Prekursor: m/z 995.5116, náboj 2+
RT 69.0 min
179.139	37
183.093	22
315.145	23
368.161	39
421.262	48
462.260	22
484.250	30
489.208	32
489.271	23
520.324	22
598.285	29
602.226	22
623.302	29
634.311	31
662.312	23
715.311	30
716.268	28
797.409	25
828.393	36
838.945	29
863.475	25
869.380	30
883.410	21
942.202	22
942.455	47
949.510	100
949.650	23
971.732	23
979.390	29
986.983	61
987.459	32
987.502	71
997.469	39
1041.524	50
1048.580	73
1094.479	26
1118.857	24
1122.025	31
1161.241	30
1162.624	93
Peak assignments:
y3 +FVR 421.262
y4 +V 520.324
y9 949.510
y10 +V 1048.580
y11 +N 1162.624
y15^2 838.945
b5 602.226
b6 +L 715.311
b7 +I 828.393
b8 +N 942.455
b9 +V 1041.524
prec-NH3^2 986.983
Ranking:
#1 NQAQC(cam)LINVSGDAVVFVR [strong]
Modified residues: carbamidomethylation on C5; Chemical formula: C85H140N26O27S; Mass error: -0.8 ppm; Matched intensity: 43%; Source protein: C2 domain-containing protein 5 (C2CD5, Q86YS7); Taxon: Homo sapiens; Order not fixed by the main ion series: N1-A3, Q4-C5, S10-V14, F16-R18

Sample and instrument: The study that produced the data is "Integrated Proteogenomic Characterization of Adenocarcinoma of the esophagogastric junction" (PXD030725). Organism of origin: Homo sapiens. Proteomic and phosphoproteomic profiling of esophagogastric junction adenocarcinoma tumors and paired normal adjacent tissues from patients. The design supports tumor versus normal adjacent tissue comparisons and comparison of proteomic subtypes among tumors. Sample conditions: material: esophagogastric junction tissue. Peptides were produced with trypsin as the protease. The mass spectrometer used for acquisition was autoflex.